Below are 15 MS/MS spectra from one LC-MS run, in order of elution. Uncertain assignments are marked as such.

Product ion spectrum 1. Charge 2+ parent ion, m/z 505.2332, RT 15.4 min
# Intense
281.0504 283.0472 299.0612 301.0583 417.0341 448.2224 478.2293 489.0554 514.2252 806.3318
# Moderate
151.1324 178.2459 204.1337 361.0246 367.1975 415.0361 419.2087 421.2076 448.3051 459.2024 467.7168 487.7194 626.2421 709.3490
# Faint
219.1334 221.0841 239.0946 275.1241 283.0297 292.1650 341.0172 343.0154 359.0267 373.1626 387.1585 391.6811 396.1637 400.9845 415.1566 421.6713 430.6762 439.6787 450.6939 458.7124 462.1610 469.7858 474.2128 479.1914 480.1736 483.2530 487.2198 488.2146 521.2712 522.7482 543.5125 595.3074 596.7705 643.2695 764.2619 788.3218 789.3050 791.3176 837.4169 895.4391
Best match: GDQNVEYKG (secure)
Ion assignments:
204.1337 y2
367.1975 y3
415.1566 b4
419.2087 y7²⁺
421.2076 internal-EYK
458.7124 b8-H2O²⁺
459.2024 b8-NH3²⁺
467.7168 b8²⁺
478.2293 y4-H2O
514.2252 b5
595.3074 y5
626.2421 b6-NH3
643.2695 b6
709.3490 y6
788.3218 b7-H2O
789.3050 b7-NH3
806.3318 b7
837.4169 y7

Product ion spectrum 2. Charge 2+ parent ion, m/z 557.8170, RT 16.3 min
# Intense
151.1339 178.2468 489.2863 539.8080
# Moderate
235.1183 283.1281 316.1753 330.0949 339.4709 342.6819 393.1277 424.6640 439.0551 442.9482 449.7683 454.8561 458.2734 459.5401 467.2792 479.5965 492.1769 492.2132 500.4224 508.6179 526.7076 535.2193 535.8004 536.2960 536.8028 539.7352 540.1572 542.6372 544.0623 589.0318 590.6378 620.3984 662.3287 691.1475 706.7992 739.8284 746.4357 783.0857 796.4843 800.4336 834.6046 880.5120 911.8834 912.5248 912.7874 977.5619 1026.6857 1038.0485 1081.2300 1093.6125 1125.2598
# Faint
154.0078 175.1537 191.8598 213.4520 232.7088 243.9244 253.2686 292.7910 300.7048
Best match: HPVEKKLTY (favoured)
Ion assignments:
235.1183 b2
283.1281 y2
316.1753 b3-H2O
458.2734 b8-H2O²⁺
467.2792 b8²⁺
489.2863 y8²⁺
880.5120 y7
977.5619 y8

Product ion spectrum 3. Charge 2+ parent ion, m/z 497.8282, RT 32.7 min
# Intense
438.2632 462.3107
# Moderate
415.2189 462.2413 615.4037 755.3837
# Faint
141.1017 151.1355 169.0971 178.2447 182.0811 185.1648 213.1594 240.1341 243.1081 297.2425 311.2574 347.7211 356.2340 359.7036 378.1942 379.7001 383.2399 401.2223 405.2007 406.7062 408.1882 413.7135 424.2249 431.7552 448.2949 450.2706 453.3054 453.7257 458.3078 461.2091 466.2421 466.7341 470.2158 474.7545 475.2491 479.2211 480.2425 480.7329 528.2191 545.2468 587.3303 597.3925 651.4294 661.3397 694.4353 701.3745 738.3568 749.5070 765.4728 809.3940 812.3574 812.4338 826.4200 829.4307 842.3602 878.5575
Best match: VLAPRVLRA (probable)
Ion assignments:
185.1648 a2
213.1594 b2
347.7211 y6-NH3²⁺
356.2340 y6²⁺
383.2399 y7-NH3²⁺
448.2949 y8²⁺
453.3054 b8²⁺
458.3078 y4
694.4353 y6-NH3
749.5070 b7
765.4728 y7-NH3
878.5575 y8-NH3
Another precursor seems to contribute: APAPIHNQF (2+, m/z 497.76): b2 169.0971, b3 240.1341, y3 408.1882, b5 450.2706, y4 545.2468, b6 587.3303, b7 701.3745, y6 755.3837, y7 826.4200, b8 829.4307

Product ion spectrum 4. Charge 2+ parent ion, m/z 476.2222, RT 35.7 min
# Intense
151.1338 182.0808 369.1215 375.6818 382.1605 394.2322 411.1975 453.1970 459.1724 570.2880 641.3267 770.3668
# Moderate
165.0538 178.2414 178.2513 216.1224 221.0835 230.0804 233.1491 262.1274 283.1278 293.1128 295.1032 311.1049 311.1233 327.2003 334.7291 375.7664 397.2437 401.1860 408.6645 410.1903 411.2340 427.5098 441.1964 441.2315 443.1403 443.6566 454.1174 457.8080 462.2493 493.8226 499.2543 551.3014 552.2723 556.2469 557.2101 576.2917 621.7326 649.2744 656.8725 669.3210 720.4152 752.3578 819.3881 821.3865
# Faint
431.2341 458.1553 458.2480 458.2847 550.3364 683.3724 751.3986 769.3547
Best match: EAAQVAAEY (favoured)
Ion assignments:
182.0808 y1
293.1128 y2-H2O
311.1233 y2
382.1605 y3
453.1970 y4
499.2543 b5
570.2880 b6
641.3267 b7
752.3578 b8-H2O
770.3668 b8

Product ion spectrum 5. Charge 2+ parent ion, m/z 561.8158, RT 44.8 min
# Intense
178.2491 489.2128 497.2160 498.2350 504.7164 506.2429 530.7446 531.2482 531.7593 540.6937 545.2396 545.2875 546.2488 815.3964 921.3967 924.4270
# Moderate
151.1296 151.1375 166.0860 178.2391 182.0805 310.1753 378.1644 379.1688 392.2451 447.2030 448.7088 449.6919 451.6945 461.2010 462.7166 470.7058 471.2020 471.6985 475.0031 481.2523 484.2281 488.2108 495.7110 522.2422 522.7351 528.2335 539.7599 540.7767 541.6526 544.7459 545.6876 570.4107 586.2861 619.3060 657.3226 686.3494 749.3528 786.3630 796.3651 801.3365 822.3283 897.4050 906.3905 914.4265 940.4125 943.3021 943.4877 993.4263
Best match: no reliable match
Part of the spectrum fits: LPQEAFEKY (2+, m/z 562.78): y1 182.0805, y2 310.1753, y4 586.2861, y5 657.3226, b6 686.3494, y6 786.3630, b7 815.3964, y7 914.4265, b8 943.4877

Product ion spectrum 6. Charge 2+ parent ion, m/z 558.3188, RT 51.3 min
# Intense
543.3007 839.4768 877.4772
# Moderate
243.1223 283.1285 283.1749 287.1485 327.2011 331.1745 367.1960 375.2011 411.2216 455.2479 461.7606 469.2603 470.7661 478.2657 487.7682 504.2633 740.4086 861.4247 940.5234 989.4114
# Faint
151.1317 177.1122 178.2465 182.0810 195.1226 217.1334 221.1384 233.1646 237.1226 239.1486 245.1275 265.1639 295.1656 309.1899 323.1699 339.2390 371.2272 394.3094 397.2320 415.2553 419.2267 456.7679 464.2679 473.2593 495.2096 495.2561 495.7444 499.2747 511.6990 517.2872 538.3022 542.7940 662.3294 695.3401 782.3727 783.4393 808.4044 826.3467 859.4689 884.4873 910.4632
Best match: not identified

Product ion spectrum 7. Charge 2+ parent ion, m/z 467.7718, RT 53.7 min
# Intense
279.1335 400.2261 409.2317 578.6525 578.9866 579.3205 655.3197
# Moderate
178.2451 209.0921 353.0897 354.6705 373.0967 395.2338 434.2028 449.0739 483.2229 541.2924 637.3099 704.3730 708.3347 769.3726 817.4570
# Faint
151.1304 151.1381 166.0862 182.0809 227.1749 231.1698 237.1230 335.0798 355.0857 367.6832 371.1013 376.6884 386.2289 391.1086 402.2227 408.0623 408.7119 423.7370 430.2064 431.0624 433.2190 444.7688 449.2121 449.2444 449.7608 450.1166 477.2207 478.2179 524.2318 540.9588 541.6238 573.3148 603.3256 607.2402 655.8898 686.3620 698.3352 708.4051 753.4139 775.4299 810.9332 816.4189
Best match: FRDIATIV (outside chance)
Ion assignments:
231.1698 y2
400.2261 b7-H2O²⁺
409.2317 b7²⁺
603.3256 b5
686.3620 b6-H2O
704.3730 b6
817.4570 b7

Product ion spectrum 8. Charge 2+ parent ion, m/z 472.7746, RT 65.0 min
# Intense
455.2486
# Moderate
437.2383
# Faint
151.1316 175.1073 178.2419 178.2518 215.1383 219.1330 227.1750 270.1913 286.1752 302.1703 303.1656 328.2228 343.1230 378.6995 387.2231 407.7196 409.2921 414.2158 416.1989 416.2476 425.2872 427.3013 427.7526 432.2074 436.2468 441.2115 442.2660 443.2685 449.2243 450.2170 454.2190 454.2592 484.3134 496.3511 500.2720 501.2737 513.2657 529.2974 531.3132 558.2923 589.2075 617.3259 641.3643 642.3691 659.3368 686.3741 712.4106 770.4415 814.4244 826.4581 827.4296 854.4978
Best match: TLLSNIQGV (favoured); alternatively TIINSLQGV (outside chance)
Ion assignments, assuming the first:
175.1073 y2
215.1383 b2
303.1656 y3
328.2228 b3
416.2476 y4
513.2657 y5-NH3
529.2974 b5
617.3259 y6
770.4415 b7
826.4581 y8-NH3

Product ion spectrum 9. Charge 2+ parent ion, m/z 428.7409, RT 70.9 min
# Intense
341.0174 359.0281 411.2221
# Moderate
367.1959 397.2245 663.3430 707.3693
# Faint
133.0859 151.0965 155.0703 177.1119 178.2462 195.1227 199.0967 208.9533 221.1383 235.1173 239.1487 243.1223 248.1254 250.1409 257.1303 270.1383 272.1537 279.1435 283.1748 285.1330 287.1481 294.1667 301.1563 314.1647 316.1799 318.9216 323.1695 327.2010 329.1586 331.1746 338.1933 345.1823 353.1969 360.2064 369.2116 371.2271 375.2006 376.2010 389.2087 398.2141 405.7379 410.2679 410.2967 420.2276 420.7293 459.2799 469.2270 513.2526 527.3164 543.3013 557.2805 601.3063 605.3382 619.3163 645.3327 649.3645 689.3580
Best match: unidentified

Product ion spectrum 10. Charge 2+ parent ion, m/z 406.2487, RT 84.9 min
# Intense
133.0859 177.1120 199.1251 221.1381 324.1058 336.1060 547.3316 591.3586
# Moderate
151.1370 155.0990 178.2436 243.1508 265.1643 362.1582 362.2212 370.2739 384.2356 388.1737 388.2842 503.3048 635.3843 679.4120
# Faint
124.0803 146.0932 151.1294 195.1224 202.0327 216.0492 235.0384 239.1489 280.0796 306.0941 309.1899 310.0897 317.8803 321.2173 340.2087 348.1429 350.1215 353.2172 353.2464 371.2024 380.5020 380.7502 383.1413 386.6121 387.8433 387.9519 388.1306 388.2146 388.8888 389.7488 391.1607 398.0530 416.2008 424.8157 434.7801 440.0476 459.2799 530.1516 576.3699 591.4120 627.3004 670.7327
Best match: no reliable match

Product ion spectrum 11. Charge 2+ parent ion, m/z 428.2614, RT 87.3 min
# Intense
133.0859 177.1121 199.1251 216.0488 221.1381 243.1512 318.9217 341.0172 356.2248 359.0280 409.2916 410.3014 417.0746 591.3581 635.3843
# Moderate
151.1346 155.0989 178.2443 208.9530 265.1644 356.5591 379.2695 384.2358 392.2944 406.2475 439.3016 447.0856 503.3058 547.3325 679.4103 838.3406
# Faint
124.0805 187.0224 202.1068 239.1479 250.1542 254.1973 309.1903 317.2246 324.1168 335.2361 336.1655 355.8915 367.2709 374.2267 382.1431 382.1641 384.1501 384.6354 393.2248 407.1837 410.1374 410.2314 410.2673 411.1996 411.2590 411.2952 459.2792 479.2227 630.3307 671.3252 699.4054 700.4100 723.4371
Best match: no peptide assigned

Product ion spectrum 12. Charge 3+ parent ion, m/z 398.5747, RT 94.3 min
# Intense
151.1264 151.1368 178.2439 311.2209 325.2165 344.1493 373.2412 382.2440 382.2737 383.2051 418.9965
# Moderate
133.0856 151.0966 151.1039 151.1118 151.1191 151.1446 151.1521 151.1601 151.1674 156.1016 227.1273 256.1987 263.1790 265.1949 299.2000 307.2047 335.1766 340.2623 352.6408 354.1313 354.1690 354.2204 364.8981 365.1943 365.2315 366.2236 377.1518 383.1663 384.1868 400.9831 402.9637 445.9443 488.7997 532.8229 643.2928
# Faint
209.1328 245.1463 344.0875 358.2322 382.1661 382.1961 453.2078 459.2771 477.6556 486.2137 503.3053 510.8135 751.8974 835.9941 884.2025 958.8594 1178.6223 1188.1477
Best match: no confident match

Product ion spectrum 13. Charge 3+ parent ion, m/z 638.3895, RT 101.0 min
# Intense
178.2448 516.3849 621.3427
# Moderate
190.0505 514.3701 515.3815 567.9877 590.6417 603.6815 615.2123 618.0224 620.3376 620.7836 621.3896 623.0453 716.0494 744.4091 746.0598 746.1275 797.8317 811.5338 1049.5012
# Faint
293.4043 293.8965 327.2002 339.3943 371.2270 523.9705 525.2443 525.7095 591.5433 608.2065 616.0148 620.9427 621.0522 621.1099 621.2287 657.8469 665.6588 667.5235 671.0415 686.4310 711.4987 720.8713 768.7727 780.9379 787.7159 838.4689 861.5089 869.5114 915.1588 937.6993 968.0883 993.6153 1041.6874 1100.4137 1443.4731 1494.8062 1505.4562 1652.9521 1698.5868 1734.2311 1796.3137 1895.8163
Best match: unassigned

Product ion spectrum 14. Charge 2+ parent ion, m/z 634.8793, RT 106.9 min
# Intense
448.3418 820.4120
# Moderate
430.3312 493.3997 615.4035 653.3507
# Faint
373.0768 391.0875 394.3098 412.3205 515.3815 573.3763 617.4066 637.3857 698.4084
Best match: unknown

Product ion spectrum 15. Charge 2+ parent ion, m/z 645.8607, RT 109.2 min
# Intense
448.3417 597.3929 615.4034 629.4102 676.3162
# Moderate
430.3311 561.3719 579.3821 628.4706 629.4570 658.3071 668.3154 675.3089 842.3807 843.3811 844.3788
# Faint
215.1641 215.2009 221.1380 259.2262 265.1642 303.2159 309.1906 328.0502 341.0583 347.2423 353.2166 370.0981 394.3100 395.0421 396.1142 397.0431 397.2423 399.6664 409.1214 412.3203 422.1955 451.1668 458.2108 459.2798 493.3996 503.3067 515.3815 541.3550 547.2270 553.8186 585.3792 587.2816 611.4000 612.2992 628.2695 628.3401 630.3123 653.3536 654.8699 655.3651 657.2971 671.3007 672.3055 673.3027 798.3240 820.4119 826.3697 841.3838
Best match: unknown

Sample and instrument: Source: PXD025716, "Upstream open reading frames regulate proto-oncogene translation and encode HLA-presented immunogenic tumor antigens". Derived from Homo sapiens. The peptides went into the measurement without being digested by a protease. Acquired with CID fragmentation.